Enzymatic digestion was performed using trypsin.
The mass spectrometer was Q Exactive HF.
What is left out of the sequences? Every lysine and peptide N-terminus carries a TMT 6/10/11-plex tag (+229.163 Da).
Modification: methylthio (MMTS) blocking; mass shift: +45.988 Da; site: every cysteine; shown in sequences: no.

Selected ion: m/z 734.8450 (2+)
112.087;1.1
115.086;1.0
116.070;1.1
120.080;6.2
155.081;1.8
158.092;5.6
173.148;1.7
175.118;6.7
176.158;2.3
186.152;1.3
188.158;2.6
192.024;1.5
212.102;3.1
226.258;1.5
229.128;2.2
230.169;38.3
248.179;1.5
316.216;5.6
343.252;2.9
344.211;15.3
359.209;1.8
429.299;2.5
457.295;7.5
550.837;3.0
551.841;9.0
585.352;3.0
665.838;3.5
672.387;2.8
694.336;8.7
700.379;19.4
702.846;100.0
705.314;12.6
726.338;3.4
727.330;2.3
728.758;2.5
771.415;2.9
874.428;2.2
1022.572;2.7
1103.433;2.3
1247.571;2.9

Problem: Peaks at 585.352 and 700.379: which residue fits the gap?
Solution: The difference is 115.027, which corresponds to aspartate (D), residue mass 115.027.

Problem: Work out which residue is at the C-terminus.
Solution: Residue: arginine (R).

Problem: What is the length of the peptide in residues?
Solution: The peptide has 10 residues.

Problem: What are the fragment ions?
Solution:
- y1+ +R, 175.118
- b1+ +N, 344.211
- b2+ +L, 457.295
- b3+ +Q, 585.352
- b4+ +D, 700.379
- b5+ +A, 771.415
- y1-NH3+, 158.092
- y6-CH4SO+, 705.314
- a1+, 316.216
- a2+, 429.299
- a4+, 672.387
- p-CH4SO++, 702.846
- p-NH3++, 726.338
- Imm-R-NH3, 112.087
- whole tag, 230.169

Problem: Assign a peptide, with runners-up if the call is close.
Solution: NLQDAM[+15.9949]QVCR
Estimated confidence: 99%

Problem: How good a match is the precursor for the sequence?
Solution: Calculated m/z: 734.8490; error: -5.5 ppm.

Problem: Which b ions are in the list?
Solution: b1, b2, b3, b4 and b5.

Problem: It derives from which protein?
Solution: T-complex protein 1 subunit gamma (Cct3, P80318, Mus musculus), residues 390 to 399 (not unique: other genes encoding it, 1).

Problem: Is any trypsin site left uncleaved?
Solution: Missed sites: 0.